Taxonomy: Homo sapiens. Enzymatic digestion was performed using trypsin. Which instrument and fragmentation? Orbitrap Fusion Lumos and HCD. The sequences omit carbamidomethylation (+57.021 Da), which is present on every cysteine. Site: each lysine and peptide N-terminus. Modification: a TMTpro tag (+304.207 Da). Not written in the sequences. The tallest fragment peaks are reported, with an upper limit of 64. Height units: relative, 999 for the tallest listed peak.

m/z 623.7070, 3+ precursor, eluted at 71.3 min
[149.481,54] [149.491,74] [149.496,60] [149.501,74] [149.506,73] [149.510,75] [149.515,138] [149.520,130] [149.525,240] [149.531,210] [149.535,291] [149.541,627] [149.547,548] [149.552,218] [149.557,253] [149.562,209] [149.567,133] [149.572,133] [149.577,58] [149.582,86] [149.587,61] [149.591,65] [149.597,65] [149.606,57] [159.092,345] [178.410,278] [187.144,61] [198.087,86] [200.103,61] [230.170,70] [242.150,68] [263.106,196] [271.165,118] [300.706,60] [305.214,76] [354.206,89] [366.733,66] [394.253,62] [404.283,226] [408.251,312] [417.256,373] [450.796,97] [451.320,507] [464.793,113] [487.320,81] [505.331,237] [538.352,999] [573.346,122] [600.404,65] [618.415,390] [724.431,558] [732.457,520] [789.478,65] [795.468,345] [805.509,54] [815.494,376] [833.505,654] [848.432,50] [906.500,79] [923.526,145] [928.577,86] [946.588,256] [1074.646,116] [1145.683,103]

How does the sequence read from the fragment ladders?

The 3+ precursor ion, m/z 623.7070, has neutral mass 1868.099 Da.

y ladder (C-terminus first), start = water + proton (19.018):
y1 451.320: +432.302 = K(+304.21)
y2 538.352: +87.032 = S
y3 724.431: +186.079 = W
y4 795.468: +71.037 = A
y5 923.526: +128.058 = Q
From the last y ion up to MH+: 945.58 = an unread stretch

b series, reading in from the N-terminus, initial value a proton (1.007):
b1 404.283: +403.276 = V with the terminal +304.21
b2 505.331: +101.048 = T
b3 618.415: +113.084 = L/I
b4 732.457: +114.042 = N
b5 833.505: +101.048 = T
b6 946.588: +113.083 = L/I
b7 1074.646: +128.058 = Q
b8 1145.683: +71.037 = A
From the last b ion up to MH+ less water: 705.41 = an unread stretch

Peptide match VTLNTLQAWSK; calc. mass 1868.102 Da. Caveat: nothing in these steps tells L from I.

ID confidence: 0.99
Peaks accounted for: 538.352 (y2), 833.505 (b5), 724.431 (y3), 732.457 (b4), 451.320 (y1), 618.415 (b3), 815.494 (b5-H2O), 159.092 (immonium W), 795.468 (y4), 946.588 (b6), 505.331 (b2), 404.283 (b1), 923.526 (y5), 1074.646 (b7), 1145.683 (b8), 354.206 (y3-NH3++), 928.577 (b6-H2O), 487.320 (b2-H2O), 906.500 (y5-NH3), 305.214 (whole tag), 242.150 (int LQ), 600.404 (b3-H2O), 200.103 (int QA), 805.509 (a5)